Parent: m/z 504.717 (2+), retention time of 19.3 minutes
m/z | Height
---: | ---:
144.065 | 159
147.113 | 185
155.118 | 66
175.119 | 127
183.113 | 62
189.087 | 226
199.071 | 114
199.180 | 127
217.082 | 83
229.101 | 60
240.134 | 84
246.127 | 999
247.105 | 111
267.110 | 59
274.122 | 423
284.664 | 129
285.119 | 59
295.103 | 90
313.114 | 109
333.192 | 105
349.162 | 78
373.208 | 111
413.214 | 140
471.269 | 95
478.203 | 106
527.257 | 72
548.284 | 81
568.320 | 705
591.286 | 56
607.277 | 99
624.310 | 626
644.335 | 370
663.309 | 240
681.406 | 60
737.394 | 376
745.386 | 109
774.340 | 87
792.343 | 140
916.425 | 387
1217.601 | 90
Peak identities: 147.113 y1 | 189.087 a2 | 199.071 b2-H2O | 217.082 b2 | 333.192 y2 | 548.284 y5 | 663.309 y6 | 774.340 y7-H2O
Putative IDs:
- DTEDGSAWK (0.99)
Mods: none
Chemical formula: C42H61N11O18
Calculated monoisotopic mass: 1007.4196 Da
Matched intensity: 15%
Bond coverage: 5 of 8
Protein match: Na(+)/H(+) exchange regulatory cofactor NHE-RF2 (NHERF2, Q15599)
Residues: 283-291
Organism: Homo sapiens
Precursor neutral mass: 1007.419 Da
Order not fixed by the main ion series: D1-T2, G5-A7

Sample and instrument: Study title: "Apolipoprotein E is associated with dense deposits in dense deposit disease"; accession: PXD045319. The sample originates from Homo sapiens. FFPE kidney sections; glomeruli laser-microdissected, heat-extracted in Tris/zwittergent, reduced (TCEP), alkylated, trypsin/LysC digested; nanoLC C18 80-min gradient, DDA on Orbitrap Exploris 480 or Q Exactive HF. Sample conditions: material: laser-microdissected glomeruli (FFPE kidney biopsy); clinical group: C3 glomerulonephritis. The peptides result from digestion with trypsin.